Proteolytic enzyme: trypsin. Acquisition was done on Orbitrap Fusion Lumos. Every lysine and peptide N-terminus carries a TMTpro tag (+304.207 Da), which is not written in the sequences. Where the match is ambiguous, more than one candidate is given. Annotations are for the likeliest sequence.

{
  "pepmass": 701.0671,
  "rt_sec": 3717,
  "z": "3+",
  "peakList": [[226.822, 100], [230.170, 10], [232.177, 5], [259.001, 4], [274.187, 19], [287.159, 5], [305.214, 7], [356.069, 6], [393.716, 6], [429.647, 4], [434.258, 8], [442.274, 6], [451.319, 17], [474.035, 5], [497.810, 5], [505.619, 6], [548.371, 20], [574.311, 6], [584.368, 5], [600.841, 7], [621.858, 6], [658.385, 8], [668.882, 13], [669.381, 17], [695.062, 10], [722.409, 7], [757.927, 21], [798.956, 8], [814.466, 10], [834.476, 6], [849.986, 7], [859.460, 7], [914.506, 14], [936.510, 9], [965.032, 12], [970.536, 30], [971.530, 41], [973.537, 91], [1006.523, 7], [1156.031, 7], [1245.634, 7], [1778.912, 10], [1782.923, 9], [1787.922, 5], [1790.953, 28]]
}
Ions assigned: 274.187 [y2]; 658.385 [y6]; 859.460 [y8]; 1006.523 [y9]; 798.956 [y12++]; 834.476 [y13++]; 434.258 [b1]; 497.810 [b4++]; 722.409 [b8++]; 757.927 [b9++]; 814.466 [b10++]; 849.986 [b11++]; 914.506 [b12++]; 695.062 [p-H2O+++]; 305.214 [intact tag]
Best hit: EAGKTFSNAIAEVR [near certain, 99%]
PTMs: only the fixed ones
Elemental formula: C80[13C]14H155N21[15N]4O28
Error: -1.4 ppm
Cleavages seen: 10 of 13
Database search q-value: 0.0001
Neutral mass: 2100.179 Da
Order not fixed by the main ion series: G3-K4, S7-N8, V13-R14